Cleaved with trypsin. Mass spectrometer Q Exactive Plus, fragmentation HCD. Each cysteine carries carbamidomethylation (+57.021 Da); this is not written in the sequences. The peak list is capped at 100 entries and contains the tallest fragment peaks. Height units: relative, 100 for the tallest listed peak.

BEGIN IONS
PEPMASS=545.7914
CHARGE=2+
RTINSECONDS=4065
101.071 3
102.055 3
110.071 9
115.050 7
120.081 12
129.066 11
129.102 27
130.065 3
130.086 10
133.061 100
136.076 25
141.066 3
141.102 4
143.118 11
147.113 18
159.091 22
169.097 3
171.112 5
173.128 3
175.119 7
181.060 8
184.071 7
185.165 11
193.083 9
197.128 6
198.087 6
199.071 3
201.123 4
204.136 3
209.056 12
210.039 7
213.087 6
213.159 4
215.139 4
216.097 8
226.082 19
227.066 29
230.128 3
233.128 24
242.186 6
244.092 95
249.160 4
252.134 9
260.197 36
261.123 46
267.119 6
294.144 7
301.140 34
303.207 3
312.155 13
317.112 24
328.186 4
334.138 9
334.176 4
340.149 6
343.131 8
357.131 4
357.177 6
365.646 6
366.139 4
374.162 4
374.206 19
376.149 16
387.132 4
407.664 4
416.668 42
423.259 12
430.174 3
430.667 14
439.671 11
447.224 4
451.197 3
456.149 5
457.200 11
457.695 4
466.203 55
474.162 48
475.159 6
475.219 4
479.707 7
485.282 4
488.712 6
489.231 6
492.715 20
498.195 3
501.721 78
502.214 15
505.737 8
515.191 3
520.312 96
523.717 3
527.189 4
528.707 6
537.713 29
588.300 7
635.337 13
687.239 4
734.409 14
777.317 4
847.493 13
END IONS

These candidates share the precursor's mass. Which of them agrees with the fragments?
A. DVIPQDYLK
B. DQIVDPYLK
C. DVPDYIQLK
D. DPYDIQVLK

Answer: B

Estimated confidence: 0.99
What each peak is: imm Q 101.071, y1-H2O+ 129.102, y1-NH3+ 130.086, imm Y 136.076, y1+ 147.113, a2+ 216.097, b2-H2O+ 226.082, b2-NH3+ 227.066, y2-H2O+ 242.186, b2+ 244.092, y2+ 260.197, internal VDP 312.155, internal IVD 328.186, b3-NH3+ 340.149, b3+ 357.177, internal PYL 374.206, internal DPY 376.149, y3+ 423.259, internal VDPY 475.219, internal DPYL 489.231, y4+ 520.312, y5+ 635.337, y6+ 734.409, y7+ 847.493